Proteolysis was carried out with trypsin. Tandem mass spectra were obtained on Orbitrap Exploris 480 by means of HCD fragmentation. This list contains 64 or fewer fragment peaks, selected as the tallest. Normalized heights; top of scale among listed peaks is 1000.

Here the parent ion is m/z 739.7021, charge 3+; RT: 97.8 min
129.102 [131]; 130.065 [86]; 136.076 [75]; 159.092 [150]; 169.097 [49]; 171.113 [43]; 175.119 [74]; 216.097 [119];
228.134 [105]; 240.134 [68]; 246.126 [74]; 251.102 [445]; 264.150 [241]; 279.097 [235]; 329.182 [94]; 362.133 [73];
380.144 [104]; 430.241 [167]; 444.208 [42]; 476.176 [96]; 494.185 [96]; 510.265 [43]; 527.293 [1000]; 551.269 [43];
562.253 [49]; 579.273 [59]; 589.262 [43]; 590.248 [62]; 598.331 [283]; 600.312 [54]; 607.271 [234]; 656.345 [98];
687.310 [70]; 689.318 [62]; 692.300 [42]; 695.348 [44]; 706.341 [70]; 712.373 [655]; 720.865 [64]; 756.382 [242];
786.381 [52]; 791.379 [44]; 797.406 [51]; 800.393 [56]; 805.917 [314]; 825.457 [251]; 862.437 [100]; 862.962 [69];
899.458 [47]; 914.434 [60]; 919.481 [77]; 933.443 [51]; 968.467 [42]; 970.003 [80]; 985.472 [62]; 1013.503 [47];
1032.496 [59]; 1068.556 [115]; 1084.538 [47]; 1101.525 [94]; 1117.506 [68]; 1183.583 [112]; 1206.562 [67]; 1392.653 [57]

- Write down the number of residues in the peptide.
  Peptide length = 20 residues.

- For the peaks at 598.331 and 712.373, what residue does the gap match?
  It works out to 114.042, which fits asparagine (N) (residue mass 114.043).

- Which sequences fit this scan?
  1. DYTNLVAEKDGWLNAPPGTR | secure

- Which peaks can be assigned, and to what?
  527.293,y5
712.373,y7
251.102,a2
805.917,y15++
598.331,y6
825.457,y8
756.382,y14++
264.150,y5++
279.097,b2
607.271,b5
430.241,y4
159.092,W immonium
216.097,internal-TN
1068.556,y10
1183.583,y11
228.134,internal-NL
380.144,b3
656.345,y12++
476.176,b4-H2O
494.185,b4
329.182,internal-TNL
970.003,y18++
919.481,y17++
136.076,Y immonium
175.119,y1
362.133,b3-H2O
706.341,b6
1206.562,b11
720.865,y13++
590.248,b5-NH3
689.318,b6-NH3
579.273,a5
1392.653,b12
797.406,y15-NH3++
169.097,internal-AP
695.348,y7-NH3
589.262,b5-H2O
171.113,internal-VA
510.265,y5-NH3
444.208,internal-AEKD

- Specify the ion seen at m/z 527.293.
  m/z 527.293 is due to y5, that is, the last 5 residues (PPGTR), charge 1+.